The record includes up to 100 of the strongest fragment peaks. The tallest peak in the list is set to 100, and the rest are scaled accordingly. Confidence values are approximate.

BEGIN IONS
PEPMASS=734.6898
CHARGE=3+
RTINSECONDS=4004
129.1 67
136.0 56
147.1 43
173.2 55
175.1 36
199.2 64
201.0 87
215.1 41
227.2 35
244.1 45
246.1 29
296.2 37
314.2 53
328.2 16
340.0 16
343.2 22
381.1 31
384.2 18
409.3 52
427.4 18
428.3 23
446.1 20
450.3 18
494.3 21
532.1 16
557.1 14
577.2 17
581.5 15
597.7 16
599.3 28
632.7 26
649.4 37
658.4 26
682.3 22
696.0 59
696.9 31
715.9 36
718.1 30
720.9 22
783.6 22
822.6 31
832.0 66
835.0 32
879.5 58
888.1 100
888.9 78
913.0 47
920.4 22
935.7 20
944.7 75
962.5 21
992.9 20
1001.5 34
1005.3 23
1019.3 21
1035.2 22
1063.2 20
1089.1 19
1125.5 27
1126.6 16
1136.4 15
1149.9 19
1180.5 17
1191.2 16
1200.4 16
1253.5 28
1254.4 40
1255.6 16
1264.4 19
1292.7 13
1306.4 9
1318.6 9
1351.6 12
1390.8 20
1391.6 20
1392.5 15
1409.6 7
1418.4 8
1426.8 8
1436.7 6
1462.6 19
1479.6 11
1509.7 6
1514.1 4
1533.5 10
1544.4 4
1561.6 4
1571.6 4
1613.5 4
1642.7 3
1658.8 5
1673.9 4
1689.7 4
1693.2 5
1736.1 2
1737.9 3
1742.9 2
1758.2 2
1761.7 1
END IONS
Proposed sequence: EALILSLAHETCSVNQECNK
Confidence in the match: confident, 99%
Modifications: none | Calculated monoisotopic mass: 2201.0457 Da | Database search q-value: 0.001 | Source protein: TRPM8 channel-associated factor homolog (LOC108711268, A0A1L8GZZ1) | Location: 485-504 | Protein's organism: Xenopus laevis | Precursor neutral mass: 2201.048 Da
Annotation: 147.1 (y1), 1125.5 (y10), 1254.4 (y11), 1391.6 (y12), 696.0 (y12 2+), 1462.6 (y13), 832.0 (y15 2+), 888.1 (y16 2+), 944.7 (y17 2+), 1001.5 (y18 2+), 201.0 (b2), 314.2 (b3), 427.4 (b4), 129.1 (y1-H2O), 296.2 (b3-H2O), 409.3 (b4-H2O), 962.5 (b18-H2O 2+), 173.2 (a2), 599.3 (a6), 920.4 (b17 2+ or a9), 1126.6 (y10 iso1), 1255.6 (y11 iso1), 1392.5 (y12 iso1)

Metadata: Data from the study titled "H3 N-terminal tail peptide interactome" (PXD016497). Sample organism: Xenopus laevis. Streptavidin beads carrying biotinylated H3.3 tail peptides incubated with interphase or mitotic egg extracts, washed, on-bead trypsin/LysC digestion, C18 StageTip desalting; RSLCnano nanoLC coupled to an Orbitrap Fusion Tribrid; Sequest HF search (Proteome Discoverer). Experimental condition: material: egg extract; extract: biotinylated H3.3 N-terminal tail peptide pull-down, streptavidin beads. The protease here was trypsin. For these spectra the fragmentation method was HCD. Fragments were measured at unit resolution, so match them within 0.5 m/z.